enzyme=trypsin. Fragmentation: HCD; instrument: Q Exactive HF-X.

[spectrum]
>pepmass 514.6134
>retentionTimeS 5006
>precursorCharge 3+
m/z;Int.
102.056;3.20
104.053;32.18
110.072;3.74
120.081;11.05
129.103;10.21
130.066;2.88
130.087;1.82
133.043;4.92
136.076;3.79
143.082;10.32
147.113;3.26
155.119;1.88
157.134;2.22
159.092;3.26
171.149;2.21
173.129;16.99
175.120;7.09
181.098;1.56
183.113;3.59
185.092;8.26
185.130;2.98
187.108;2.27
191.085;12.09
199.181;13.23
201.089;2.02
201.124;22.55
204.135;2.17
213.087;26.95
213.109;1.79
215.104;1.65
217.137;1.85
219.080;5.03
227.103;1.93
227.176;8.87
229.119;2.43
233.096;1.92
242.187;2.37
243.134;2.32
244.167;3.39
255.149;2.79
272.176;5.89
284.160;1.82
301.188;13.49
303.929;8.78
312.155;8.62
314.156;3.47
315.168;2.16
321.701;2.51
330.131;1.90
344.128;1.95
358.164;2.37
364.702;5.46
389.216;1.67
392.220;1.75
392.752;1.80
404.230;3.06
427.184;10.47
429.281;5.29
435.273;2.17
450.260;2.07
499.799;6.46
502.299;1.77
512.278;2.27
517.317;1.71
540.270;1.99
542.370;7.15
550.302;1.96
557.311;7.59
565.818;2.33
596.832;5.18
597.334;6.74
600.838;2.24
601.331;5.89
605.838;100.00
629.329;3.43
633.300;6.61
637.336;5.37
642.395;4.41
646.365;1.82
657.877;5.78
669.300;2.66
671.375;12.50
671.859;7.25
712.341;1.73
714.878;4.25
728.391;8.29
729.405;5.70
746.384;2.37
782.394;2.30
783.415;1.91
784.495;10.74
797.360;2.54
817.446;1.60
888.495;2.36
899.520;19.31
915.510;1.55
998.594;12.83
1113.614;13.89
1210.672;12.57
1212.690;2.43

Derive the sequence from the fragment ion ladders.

For the precursor at m/z 514.6134 in charge state 3+, the neutral mass is 1540.818 Da.

y series, C-terminal residue first, counted from water plus a proton (19.018):
y1 147.113: +128.095 = K
y2 244.167: +97.054 = P
y3 301.188: +57.021 = G
y4 429.281: +128.093 = K
y5 542.370: +113.089 = L/I
y7 784.495: +242.125 = a mass that would fit E + L/I, or K + N
y8 899.520: +115.025 = D
y9 998.594: +99.074 = V
y10 1113.614: +115.020 = D
y11 1210.672: +97.058 = P
MH+ minus the last y ion: 331.15 = an unassigned stretch

Reading, N- to C-terminus: <331.15>PDVD<242.125>LKGPK (unresolved stretches are given as masses). L is written for L/I.

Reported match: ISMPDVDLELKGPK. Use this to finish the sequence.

- ISM: calculated 331.157, observed 331.15
- LE: calculated 242.127, observed 242.125
The peptide's calculated mass is 1540.817 Da.

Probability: 0.99
Fragment annotation:
immonium E: 102.056
immonium M: 104.053
y(1)-H2O: 129.103
y(1)-NH3: 130.087
y(1): 147.113
a(2): 173.129
b(2)-H2O: 183.113
PD-CO internal: 185.092
DV-CO internal: 187.108
SM-CO internal: 191.085
b(2): 201.124
PD internal: 213.087
DV internal: 215.104
SM internal: 219.080
DL internal: 229.119
LK internal: 242.187
LE internal: 243.134
y(2): 244.167
y(3)-NH3: 284.160
y(3): 301.188
PDV internal: 312.155
b(3)-H2O: 314.156
DVD internal: 330.131
MPD internal: 344.128
DLE internal: 358.164
y(7)++: 392.752
y(11)+++: 404.230
PDVD internal: 427.184
y(4): 429.281
y(8)++: 450.260
y(9)++: 499.799
PDVDL internal: 540.270
y(5): 542.370
y(10)++: 557.311
y(11)-H2O++: 596.832
y(11)-NH3++: 597.334
y(11)++: 605.838
y(13)++: 714.878
y(7): 784.495
y(8): 899.520
y(9): 998.594
y(10): 1113.614
y(11): 1210.672
Likely also present: ARFEELC(+57.02)SDLFR, 3+, precursor 514.92. Ions: y(1) 175.120, y(3) 435.273, y(4) 550.302, b(5) 633.300, y(5) 637.336, b(6) 746.384, y(6) 797.360